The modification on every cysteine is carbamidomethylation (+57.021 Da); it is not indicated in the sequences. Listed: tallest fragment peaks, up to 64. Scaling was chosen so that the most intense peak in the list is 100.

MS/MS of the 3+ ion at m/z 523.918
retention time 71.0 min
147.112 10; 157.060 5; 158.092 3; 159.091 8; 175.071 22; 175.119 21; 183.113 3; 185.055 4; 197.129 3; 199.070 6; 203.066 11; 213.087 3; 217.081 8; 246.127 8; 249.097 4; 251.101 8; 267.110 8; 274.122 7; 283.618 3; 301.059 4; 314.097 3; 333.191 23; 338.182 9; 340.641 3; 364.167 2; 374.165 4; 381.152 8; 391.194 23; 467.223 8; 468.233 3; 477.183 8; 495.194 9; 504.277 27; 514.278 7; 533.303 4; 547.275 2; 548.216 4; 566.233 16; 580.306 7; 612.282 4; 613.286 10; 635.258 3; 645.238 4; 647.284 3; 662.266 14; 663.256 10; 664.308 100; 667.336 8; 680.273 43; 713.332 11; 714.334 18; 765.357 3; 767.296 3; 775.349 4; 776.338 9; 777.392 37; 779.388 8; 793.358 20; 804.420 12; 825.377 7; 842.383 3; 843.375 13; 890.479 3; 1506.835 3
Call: EHNNANILCLSER (confidence 70%); or EHNNANIICLSER (confidence 25%)
Mass alone cannot separate the I and L versions.
Measured neutral mass: 1568.732 Da
What each peak is for the leading candidate: {"158.09": "y1-NH3", "175.12": "y1", "199.07": "internal SE-H2O", "217.08": "internal SE", "246.13": "internal LC-CO", "249.10": "b2-H2O", "267.11": "b2", "274.12": "internal LC", "283.62": "b5^2+", "340.64": "b6^2+", "374.17": "y3-NH3", "381.15": "b3", "391.19": "y3", "477.18": "b4-H2O", "495.19": "b4", "504.28": "y4", "548.22": "b5-H2O", "566.23": "b5", "647.28": "y5-NH3", "662.27": "b6-H2O", "664.31": "y5", "680.27": "b6", "775.35": "b7-H2O", "776.34": "b7-NH3", "777.39": "y6", "793.36": "b7", "890.48": "y7"}

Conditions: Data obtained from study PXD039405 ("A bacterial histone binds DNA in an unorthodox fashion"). Experimental condition: organism: Bdellovibrio bacteriovorus; material: cells; extract: whole cell extract; method: Q Exactive, HCD, 120 min gradient. The sample was digested using trypsin. Fragmentation technique: HCD.